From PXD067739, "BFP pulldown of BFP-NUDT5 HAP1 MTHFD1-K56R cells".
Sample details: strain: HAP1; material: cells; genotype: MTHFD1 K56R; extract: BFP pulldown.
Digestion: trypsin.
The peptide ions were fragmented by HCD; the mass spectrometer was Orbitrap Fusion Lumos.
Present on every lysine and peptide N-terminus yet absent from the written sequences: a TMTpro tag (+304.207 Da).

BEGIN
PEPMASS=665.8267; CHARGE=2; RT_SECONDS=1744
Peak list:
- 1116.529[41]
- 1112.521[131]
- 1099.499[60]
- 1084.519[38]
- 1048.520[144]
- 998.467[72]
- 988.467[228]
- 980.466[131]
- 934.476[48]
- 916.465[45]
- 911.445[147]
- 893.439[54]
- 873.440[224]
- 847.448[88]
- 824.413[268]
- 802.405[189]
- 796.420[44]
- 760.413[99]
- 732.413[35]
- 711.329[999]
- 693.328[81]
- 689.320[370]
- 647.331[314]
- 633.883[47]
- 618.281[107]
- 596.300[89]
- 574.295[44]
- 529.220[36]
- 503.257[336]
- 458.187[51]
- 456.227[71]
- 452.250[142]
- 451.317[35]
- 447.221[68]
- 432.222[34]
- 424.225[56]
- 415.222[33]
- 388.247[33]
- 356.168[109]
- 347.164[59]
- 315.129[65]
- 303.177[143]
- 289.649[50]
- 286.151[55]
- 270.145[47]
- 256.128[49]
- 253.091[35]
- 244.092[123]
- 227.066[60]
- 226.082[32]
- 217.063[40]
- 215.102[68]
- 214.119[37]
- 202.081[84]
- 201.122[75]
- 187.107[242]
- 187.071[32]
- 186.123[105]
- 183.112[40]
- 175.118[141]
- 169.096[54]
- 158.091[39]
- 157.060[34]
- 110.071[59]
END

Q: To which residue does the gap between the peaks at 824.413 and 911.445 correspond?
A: Gap of 87.032 observed, consistent with residue mass 87.032 for serine (S).

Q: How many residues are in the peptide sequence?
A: 10 residues.

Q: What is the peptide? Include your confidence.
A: M[+15.9949]SGDLSSNVT 0.99

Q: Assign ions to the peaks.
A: b4 711.329, b4-CH4SO 647.331, b5 824.413, b6 911.445, b8-CH4SO 1048.520, b1 452.250, b8 1112.521, b7-H2O 980.466, b5-CH4SO 760.413, b3 596.300, b6-CH4SO 847.448, y2-H2O 201.122, b6-H2O 893.439, b7-CH4SO 934.476, a5 796.420, a8 1084.519

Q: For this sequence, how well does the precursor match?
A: The calculated m/z equals 665.8276; accordingly, the error equals -1.4 ppm.

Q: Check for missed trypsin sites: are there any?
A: No, none.